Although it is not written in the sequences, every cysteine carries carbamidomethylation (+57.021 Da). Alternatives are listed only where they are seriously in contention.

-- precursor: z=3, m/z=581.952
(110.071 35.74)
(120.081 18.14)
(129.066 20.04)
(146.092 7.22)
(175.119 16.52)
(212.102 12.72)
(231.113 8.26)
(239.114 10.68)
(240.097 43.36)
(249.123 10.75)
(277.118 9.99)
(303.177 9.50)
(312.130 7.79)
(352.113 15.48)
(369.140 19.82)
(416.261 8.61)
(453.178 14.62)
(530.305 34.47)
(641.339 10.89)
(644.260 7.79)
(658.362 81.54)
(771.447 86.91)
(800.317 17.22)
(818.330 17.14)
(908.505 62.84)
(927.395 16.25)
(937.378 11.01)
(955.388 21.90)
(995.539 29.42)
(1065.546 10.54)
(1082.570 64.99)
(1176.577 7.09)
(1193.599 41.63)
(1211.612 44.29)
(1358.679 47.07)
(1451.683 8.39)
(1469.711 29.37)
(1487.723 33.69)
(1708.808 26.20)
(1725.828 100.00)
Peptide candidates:
- QQEFESSHLQNLQR (firm)
Modifications: none | Chemical formula: C73H114N24O26 | Matched intensity: 75% | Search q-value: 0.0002 | Observed mass: 1742.834 Da | Residues the ladder does not order: none
Fragment assignments:
175.119 → y1
303.177 → y2
416.261 → y3
530.305 → y4
658.362 → y5
771.447 → y6
908.505 → y7
995.539 → y8
1082.570 → y9
1211.612 → y10
1358.679 → y11
1487.723 → y12
641.339 → y5-17
1065.546 → y9-17
1193.599 → y10-18
1469.711 → y12-18
239.114 → b2-18
240.097 → b2-17
369.140 → b3-17
818.330 → b7-18
955.388 → b8-18
249.123 → int. EF-28
277.118 → int. EF
312.130 → int. SSH
110.071 → imm H
120.081 → imm F

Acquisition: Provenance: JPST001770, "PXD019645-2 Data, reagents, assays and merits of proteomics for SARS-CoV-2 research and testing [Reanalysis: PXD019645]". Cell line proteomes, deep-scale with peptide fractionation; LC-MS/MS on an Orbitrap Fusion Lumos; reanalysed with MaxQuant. Cleavage enzyme: trypsin. Acquisition instrument: Orbitrap Fusion Lumos.